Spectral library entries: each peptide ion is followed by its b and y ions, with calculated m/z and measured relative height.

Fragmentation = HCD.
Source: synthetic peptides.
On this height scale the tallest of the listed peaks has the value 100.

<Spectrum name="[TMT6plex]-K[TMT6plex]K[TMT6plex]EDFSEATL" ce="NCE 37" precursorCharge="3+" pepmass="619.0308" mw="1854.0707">
<mass>132.102 233.150 294.218 472.847 537.368 587.428 594.881 668.416 711.932 776.453 811.971 862.495</mass>
<height>24 38 1 3 9 4 84 14 31 100 27 2</height>
<assignment>"y(1)" "y(2)" "b(1)++" "b(2)++" "b(3)++" "b(1)" "b(4)++" "b(5)++" "b(6)++" "b(7)++" "b(8)++" "b(9)++"</assignment>
</Spectrum>

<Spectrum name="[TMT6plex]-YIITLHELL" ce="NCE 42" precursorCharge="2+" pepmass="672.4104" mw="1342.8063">
<mass>132.102 245.186 393.234 485.800 506.318 511.287 550.321 619.402 720.449 833.533</mass>
<height>4 2 30 9 47 2 7 47 100 50</height>
<assignment>"y(1)" "y(2)" "b(1)" "b(6)++" "b(2)" "y(4)" "b(7)++" "b(3)" "b(4)" "b(5)"</assignment>
</Spectrum>

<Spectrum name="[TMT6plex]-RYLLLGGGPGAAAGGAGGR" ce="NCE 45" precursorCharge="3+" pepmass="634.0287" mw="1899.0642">
<mass>175.119 193.639 232.140 275.171 289.162 331.713 360.199 386.271 388.255 417.220 444.797 473.308 474.242 501.819 530.329 545.279 549.335 578.856 607.366 642.885 662.419 678.404 687.353 775.503 841.427 898.449 945.608 955.470 1002.630 1012.492 1059.651</mass>
<height>100 22 5 21 11 18 9 30 19 22 14 26 69 31 64 82 17 14 74 15 24 19 35 23 31 8 9 12 20 30 56</height>
<assignment>"y(1)" "b(1)++" "y(2)" "b(2)++" "y(3)" "b(3)++" "y(4)" "b(1)" "b(4)++" "y(5)" "b(5)++" "b(6)++" "y(6)" "b(7)++" "b(8)++" "y(7)" "b(2)" "b(9)++" "b(10)++" "b(11)++" "b(3)" "b(12)++" "y(9)" "b(4)" "y(11)" "y(12)" "b(6)" "y(13)" "b(7)" "y(14)" "b(8)"</assignment>
</Spectrum>

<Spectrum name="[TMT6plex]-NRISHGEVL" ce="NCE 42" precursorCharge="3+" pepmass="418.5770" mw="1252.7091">
<mass>132.102 231.170 250.661 307.203 344.213 350.719 419.248 447.759 500.314 512.280 613.398 700.430</mass>
<height>86 17 67 8 21 76 68 100 21 45 11 17</height>
<assignment>"y(1)" "y(2)" "b(2)++" "b(3)++" "b(1)" "b(4)++" "b(5)++" "b(6)++" "b(2)" "b(7)++" "b(3)" "b(4)"</assignment>
</Spectrum>

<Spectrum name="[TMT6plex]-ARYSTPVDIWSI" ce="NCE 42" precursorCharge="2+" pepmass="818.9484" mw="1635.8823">
<mass>132.102 219.134 301.207 453.256 457.308 502.790 560.303 616.845 707.404 808.451 1004.573 1119.600 1232.684</mass>
<height>4 6 2 5 4 7 100 2 1 3 2 38 1</height>
<assignment>"y(1)" "y(2)" "b(1)" "b(6)++" "b(2)" "b(7)++" "b(8)++" "b(9)++" "b(4)" "b(5)" "b(7)" "b(8)" "b(9)"</assignment>
</Spectrum>

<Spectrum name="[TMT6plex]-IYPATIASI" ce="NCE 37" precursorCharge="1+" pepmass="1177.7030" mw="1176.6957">
<mass>219.134 343.254 506.318 603.370 672.393 674.407 775.455 888.539 959.576</mass>
<height>2 100 73 6 1 18 20 5 3</height>
<assignment>"y(2)" "b(1)" "b(2)" "b(3)" "y(7)" "b(4)" "b(5)" "b(6)" "b(7)"</assignment>
</Spectrum>

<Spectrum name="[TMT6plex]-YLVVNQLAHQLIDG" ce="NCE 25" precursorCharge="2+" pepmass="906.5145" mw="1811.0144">
<mass>304.150 393.234 506.318 545.293 605.386 634.372 682.352 698.401 704.454 753.389 754.943 811.485 818.497 866.473 868.998 946.556 1059.640 1108.575 1130.677 1207.643 1267.736 1419.795</mass>
<height>2 7 6 9 9 22 22 85 7 7 100 90 4 2 59 7 11 2 18 3 5 1</height>
<assignment>"y(3)" "b(1)" "b(2)" "y(5)" "b(3)" "b(9)++" "y(6)" "b(10)++" "b(4)" "y(7)" "b(11)++" "b(12)++" "b(5)" "y(8)" "b(13)++" "b(6)" "b(7)" "y(10)" "b(8)" "y(11)" "b(9)" "y(13)"</assignment>
</Spectrum>

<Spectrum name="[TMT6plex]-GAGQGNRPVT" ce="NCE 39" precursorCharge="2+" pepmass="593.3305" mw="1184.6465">
<mass>287.192 316.187 358.229 415.250 435.741 472.288 484.267 533.801 543.309 600.330 643.352 714.373 828.432 899.469 967.527</mass>
<height>15 20 23 18 100 4 12 33 74 17 7 22 16 7 5</height>
<assignment>"b(1)" "y(3)" "b(2)" "b(3)" "b(7)++" "y(4)" "b(8)++" "b(9)++" "b(4)" "b(5)" "y(6)" "b(6)" "y(8)" "y(9)" "b(8)"</assignment>
</Spectrum>

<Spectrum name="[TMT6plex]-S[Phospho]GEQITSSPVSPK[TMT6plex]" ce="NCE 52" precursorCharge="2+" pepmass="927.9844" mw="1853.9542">
<mass>376.276 397.169 454.190 473.328 560.361 583.233 659.429 711.291 756.482</mass>
<height>74 14 2 100 23 12 2 10 5</height>
<assignment>"y(1)" "b(1)" "b(2)" "y(2)" "y(3)" "b(3)" "y(4)" "b(4)" "y(5)"</assignment>
</Spectrum>

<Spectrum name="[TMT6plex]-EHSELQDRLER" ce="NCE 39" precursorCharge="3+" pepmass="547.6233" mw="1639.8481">
<mass>175.119 248.639 287.177 292.156 304.162 344.690 356.677 359.213 408.720 413.219 417.246 465.262 477.248 496.272 529.783 534.762 573.347 583.304 612.812 641.829 669.354 712.346 733.875 825.430 1068.516</mass>
<height>100 32 70 28 8 5 45 41 2 13 24 52 5 41 4 4 9 16 13 27 5 41 30 8 8</height>
<assignment>"y(1)" "b(2)++" "y(4)++" "b(3)++" "y(2)" "y(5)++" "b(4)++" "b(1)" "y(6)++" "b(5)++" "y(3)" "y(7)++" "b(6)++" "b(2)" "y(8)++" "b(7)++" "y(4)" "b(3)" "b(8)++" "y(10)++" "b(9)++" "b(4)" "b(10)++" "b(5)" "b(7)"</assignment>
</Spectrum>

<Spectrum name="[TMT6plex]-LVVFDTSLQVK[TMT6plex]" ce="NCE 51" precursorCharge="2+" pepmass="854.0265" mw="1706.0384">
<mass>343.254 376.276 442.323 475.344 541.391 603.403 688.460 803.486 904.534</mass>
<height>100 17 53 7 19 2 3 13 2</height>
<assignment>"b(1)" "y(1)" "b(2)" "y(2)" "b(3)" "y(3)" "b(4)" "b(5)" "b(6)"</assignment>
</Spectrum>

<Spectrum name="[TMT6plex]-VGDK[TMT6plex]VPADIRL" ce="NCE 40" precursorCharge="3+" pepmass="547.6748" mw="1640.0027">
<mass>132.102 288.203 329.239 386.260 401.287 429.776 479.310 501.287 527.837 563.355 570.869 620.869 656.893 677.411 684.404 783.472</mass>
<height>1 80 8 2 99 16 23 23 2 8 5 100 3 3 6 2</height>
<assignment>"y(1)" "y(2)" "b(1)" "b(2)" "y(3)" "b(4)++" "b(5)++" "b(3)" "b(6)++" "b(7)++" "y(8)++" "b(8)++" "y(10)++" "b(9)++" "y(6)" "y(7)"</assignment>
</Spectrum>